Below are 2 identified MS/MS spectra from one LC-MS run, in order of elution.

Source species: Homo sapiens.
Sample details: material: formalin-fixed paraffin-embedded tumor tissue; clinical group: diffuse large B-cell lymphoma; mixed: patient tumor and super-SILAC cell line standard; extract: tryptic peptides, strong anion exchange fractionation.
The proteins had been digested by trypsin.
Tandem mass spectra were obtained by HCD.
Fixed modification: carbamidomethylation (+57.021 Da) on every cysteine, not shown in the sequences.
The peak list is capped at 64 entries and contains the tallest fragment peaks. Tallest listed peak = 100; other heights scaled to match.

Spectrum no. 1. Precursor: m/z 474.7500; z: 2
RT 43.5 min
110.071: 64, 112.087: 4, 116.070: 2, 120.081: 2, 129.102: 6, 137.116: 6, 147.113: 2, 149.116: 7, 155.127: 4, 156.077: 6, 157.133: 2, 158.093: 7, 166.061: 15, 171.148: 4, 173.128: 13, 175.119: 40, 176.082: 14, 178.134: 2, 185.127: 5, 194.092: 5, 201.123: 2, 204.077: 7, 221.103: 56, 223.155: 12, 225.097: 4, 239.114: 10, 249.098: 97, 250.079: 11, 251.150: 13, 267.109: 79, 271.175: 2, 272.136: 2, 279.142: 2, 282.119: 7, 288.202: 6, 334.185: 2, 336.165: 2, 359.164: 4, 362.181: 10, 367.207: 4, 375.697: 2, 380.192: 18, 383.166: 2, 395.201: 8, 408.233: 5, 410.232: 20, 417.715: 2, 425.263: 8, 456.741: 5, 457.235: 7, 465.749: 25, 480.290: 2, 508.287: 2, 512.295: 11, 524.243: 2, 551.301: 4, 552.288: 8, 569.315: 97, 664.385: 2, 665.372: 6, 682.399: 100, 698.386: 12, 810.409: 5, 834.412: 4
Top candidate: EHLGSHIR
Certainty: fairly confident
Precursor mass error: -8.7 ppm
Source protein: Pro-interleukin-16 (IL16, Q14005)
Peak assignments:
682.399 y6
569.315 y5
249.098 b2-18
267.109 b2
110.071 immonium H
175.119 y1
465.749 prec-18^2+
410.232 y7^2+
380.192 b3
251.150 internal HL
223.155 internal HL-28
512.295 y4
239.114 a2
362.181 b3-18
425.263 y3
552.288 y5-17
395.201 internal HLGS
282.119 internal GSH
158.093 y1-17
665.372 y6-17
288.202 y2
408.233 y3-17
112.087 immonium R-17
225.097 internal SH
551.301 y5-18
524.243 b5
271.175 y2-17
664.385 y6-18

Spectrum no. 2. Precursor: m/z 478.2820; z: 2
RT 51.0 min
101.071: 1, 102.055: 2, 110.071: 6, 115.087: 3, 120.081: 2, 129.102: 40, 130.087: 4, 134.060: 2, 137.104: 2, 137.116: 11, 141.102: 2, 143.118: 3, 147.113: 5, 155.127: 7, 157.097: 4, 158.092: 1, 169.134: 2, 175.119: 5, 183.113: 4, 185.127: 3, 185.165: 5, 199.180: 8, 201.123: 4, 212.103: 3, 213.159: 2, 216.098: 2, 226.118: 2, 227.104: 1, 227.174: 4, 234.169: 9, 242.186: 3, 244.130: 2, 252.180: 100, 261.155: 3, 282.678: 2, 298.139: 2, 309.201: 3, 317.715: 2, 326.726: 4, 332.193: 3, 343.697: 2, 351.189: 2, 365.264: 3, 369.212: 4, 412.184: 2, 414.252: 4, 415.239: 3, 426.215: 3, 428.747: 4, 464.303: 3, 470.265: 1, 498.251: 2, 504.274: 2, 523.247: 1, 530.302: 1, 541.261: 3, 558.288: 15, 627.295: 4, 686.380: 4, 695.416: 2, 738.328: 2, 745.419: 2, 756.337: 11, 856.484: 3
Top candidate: VGLKPEANK
Certainty: confident
Precursor mass error: -0.4 ppm
Source protein: Matrix-remodeling-associated protein 5 (MXRA5, Q9NR99)
Peak assignments:
129.102 a2
558.288 y5
147.113 y1
428.747 y8^2+
130.087 y1-17
686.380 y6
157.097 b2
856.484 y8
261.155 y2
242.186 a3
332.193 y3
541.261 y5-17
102.055 immonium E
244.130 y2-17
343.697 y6^2+
298.139 internal PEA
412.184 internal PEAN
695.416 b7